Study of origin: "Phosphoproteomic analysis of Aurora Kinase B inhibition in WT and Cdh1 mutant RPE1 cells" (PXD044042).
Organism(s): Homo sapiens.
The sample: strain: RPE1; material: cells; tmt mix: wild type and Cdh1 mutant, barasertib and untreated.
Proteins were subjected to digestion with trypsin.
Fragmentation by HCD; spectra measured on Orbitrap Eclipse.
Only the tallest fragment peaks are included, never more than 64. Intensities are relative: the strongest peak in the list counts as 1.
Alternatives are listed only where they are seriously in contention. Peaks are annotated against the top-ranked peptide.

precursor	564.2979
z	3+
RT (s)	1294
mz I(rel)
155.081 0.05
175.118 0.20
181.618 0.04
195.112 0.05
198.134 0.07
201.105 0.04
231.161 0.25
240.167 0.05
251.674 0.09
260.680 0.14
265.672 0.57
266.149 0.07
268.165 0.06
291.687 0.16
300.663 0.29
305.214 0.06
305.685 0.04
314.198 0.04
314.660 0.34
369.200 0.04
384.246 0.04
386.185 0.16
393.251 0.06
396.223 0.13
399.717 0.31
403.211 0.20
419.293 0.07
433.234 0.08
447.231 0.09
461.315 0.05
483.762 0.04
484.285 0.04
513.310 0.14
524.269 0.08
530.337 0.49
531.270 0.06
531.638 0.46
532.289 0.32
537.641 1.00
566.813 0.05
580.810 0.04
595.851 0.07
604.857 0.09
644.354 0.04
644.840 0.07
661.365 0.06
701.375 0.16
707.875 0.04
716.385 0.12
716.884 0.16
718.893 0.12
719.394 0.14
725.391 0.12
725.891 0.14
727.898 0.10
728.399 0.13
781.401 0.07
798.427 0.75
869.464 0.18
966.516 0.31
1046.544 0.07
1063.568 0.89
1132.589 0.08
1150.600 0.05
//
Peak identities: 175.118 (y1+ +R), 403.211 (y3+ +PM), 531.270 (y4+ +Q), 644.354 (y5+ +L), 701.375 (y6+ +G), 798.427 (y7+ +P), 399.717 (y7++), 869.464 (y8+ +A), 966.516 (y9+ +P), 483.762 (y9++), 1063.568 (y10+ +P), 532.289 (y10++), 461.315 (b1+ +[TMTpro]-R), 231.161 (b1++), 314.660 (b2++ +S[Phospho]), 447.231 (b5++ +PPA), 524.269 (b7++ +PG), 580.810 (b8++ +L), 644.840 (b9++ +Q), 386.185 (y3-NH3+), 781.401 (y7-NH3+), 1046.544 (y10-NH3+), 1132.589 (y11-H3PO4+), 530.337 (b2-H3PO4+), 265.672 (b2-H3PO4++), 314.198 (b3-H3PO4++), 595.851 (b9-H3PO4++), 531.638 (p-H3PO4+++), 155.081 (PG internal), 195.112 (PP internal), 266.149 (PPA internal), 268.165 (PGL internal), 396.223 (PGLQ internal), 305.214 (intact tag)
Match: [TMTpro]-RS[Phospho]PPAPGLQPMR, probability 99%
Formula: C64[13C]7H121N20[15N]2O21PS | Precursor mass error: +0.5 ppm | Observed mass: 1689.872 Da | Order not fixed by the main ion series: P10-M11